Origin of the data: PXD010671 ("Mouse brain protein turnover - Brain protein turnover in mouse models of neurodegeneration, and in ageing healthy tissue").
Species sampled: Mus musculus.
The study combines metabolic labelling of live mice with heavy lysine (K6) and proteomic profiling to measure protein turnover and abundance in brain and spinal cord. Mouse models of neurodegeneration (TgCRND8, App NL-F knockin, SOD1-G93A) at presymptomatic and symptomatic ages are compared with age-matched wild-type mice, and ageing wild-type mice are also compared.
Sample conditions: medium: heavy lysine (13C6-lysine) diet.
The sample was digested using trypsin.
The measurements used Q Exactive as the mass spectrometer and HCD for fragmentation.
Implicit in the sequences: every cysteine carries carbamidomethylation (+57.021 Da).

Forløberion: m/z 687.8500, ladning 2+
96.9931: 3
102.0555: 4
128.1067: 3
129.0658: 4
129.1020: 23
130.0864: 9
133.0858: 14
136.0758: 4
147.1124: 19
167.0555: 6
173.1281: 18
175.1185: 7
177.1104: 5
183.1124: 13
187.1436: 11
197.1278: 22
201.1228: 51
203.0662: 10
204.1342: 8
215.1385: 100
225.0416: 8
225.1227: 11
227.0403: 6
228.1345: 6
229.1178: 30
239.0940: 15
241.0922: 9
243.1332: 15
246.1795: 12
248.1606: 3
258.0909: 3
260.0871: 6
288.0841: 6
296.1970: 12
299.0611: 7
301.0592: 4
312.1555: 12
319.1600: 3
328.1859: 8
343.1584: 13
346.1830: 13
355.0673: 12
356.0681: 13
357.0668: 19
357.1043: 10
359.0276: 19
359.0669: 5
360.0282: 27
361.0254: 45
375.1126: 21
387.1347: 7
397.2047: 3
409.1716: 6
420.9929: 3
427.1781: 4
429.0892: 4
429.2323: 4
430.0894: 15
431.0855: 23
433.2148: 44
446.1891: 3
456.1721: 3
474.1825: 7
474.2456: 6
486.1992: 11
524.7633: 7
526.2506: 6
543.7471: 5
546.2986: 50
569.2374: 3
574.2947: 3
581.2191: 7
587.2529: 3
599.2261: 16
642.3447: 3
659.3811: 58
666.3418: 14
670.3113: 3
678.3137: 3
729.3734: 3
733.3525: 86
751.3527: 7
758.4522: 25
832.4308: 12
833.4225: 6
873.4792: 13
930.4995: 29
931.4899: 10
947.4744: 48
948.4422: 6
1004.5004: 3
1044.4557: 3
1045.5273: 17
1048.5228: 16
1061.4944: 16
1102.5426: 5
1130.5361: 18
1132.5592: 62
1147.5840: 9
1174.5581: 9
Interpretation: EISDGDVIISGNR - 99%
Mods: none | Formula: C56H95N17O23 | Monoisotopic mass: 1373.6787 Da | Bonds covered: 10 of 12 | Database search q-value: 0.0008 | Protein's organism: Mus musculus | Neutral mass: 1373.685 Da | Stretches of unproven order: E1-I2, G11-N12
Marked peaks: y(1) 175.12; y(3) 346.18; y(4) 433.21; y(5) 546.30; y(6) 659.38; y(7) 758.45; y(8) 873.48; y(9) 930.50; y(10) 1045.53; y(11) 1132.56; b(2) 243.13; b(2)-H2O 225.12; b(3)-H2O 312.16; b(4)-H2O 427.18; b(6)-H2O 599.23; a(1) 102.06; a(2) 215.14; int. SDG 260.09; int. DGD 288.08; int. DVI 328.19; int. SDGD 375.11